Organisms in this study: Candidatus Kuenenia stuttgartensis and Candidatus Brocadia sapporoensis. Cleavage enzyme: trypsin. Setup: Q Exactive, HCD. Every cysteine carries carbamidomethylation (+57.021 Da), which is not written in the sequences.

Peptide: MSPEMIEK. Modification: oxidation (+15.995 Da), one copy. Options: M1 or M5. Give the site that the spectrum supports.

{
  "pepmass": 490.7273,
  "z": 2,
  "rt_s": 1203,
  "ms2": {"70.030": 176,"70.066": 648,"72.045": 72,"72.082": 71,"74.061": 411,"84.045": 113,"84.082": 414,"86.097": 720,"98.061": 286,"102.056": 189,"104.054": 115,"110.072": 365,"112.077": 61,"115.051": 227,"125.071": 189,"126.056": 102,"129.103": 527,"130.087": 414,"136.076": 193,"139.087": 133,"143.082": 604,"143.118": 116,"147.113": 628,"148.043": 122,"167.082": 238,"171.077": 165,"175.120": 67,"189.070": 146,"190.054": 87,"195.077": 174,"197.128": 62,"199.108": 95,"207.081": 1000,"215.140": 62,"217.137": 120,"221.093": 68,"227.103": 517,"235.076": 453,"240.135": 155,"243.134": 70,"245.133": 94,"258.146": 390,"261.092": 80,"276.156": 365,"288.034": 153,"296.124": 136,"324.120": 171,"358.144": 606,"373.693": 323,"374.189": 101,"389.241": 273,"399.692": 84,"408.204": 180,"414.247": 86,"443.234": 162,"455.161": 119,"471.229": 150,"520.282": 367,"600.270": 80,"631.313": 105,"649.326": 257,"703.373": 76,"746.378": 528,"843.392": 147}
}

Modification site M1, peptide M(ox)SPEMIEK. Putting the modification on M1 matches b2 at 235.076, y4 at 520.282 and y6 at 746.378; putting it on M5 does not.

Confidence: 99%
Labelled peaks: 147.113 y1, 276.156 y2, 389.241 y3, 520.282 y4, 649.326 y5, 746.378 y6, 373.693 y6(2+), 235.076 b2, 129.103 y1-H2O, 130.087 y1-NH3, 258.146 y2-H2O, 631.313 y5-H2O, 408.204 y7-H2O(2+), 171.077 b2-CH4SO, 207.081 a2, 199.108 int PE-CO, 215.140 int IE-CO, 217.137 int MI-CO, 227.103 int PE, 243.134 int IE, 245.133 int MI, 261.092 int EM, 358.144 int PEM, 471.229 int PEMI, 600.270 int PEMIE, 70.066 Imm-P, 84.045 Imm-E-H2O, 84.082 Imm-K-NH3, 86.097 Imm-L/I, 102.056 Imm-E, 104.054 Imm-M